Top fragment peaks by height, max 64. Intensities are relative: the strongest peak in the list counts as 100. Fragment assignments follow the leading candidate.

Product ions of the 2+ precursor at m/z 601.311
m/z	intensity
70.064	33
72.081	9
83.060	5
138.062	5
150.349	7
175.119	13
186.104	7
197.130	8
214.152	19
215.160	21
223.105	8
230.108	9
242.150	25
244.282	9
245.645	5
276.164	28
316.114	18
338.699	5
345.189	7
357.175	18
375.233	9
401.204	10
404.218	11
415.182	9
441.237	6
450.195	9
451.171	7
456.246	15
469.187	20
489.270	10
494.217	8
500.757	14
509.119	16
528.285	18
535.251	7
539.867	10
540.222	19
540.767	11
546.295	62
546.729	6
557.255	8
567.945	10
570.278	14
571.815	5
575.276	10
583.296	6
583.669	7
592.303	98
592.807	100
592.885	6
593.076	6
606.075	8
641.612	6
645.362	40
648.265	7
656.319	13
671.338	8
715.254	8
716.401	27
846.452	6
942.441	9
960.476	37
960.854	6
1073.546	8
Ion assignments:
- y(1), 175.119
- y(2), 276.164
- y(3), 375.233
- y(4), 489.270
- y(5), 546.295
- y(6), 645.362
- y(7), 716.401
- y(9), 960.476
- y(10), 1073.546
- b(2), 242.150
- b(3), 357.175
- b(5), 557.255
- b(6), 656.319
- y(5)-H2O, 528.285
- y(9)-H2O, 942.441
- b(4)-NH3, 469.187
- b(5)-NH3, 540.222
- a(2), 214.152
- prec-H2O++, 592.303
- int DEA, 316.114
- int DEAV, 415.182
- immonium V, 72.081
- prec-H2O++ isotope, 592.807
Best candidate: QLDEAVGNVTR (99%)
Modified residues: none | Formula: C49H84N16O19 | Matched intensity: 62% | Backbone bonds with an ion: 10 of 10 | Organism: Equus caballus | Measured neutral mass: 1200.607 Da

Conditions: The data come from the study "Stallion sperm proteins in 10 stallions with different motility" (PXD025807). Sample origin: Equus caballus. Digestion enzyme: trypsin. The data were collected using CID fragmentation.